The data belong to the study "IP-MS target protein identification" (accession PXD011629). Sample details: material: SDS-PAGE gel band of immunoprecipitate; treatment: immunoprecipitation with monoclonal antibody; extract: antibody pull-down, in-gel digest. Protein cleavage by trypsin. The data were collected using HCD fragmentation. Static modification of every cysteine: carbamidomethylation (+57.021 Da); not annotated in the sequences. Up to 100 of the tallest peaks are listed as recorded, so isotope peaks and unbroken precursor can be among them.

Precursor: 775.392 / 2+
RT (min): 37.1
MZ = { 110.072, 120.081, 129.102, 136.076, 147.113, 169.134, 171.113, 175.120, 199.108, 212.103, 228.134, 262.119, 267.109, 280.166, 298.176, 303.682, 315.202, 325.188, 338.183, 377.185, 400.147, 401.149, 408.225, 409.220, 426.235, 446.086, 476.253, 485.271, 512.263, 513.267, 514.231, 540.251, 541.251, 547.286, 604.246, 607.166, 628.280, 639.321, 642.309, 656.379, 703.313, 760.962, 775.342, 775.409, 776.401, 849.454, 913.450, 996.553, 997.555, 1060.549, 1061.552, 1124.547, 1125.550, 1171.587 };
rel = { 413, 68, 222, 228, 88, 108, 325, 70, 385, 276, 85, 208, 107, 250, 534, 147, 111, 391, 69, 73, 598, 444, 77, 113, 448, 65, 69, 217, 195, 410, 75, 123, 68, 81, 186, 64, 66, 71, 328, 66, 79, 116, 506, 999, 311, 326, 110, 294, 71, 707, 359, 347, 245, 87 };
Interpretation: TPVQPNPIVYM[Oxidation]M[Oxidation]K
How sure: 99%
Modifications: oxidation on M11 and oxidation on M12 | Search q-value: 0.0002 | Source protein: NADH dehydrogenase [ubiquinone] 1 beta subcomplex subunit 10 (NDUFB10, O96000) | Protein positions: 17-29 | Taxon: Homo sapiens | Observed mass: 1548.769 Da
Annotation:
129.102,y1-H2O
136.076,imm. Y
147.113,y1
171.113,a2
199.108,b2
280.166,b3-H2O
298.176,b3
325.188,int PVQ
377.185,y3-CH4SO
408.225,b4-H2O
426.235,b4
540.251,y4-CH4SO
541.251,y4-CH4SO+i
604.246,y4
639.321,y5-CH4SO
703.313,y5
849.454,y7-CH4SO
913.450,y7
1060.549,y9-CH4SO
1061.552,y9-CH4SO+i
1124.547,y9
1125.550,y9+i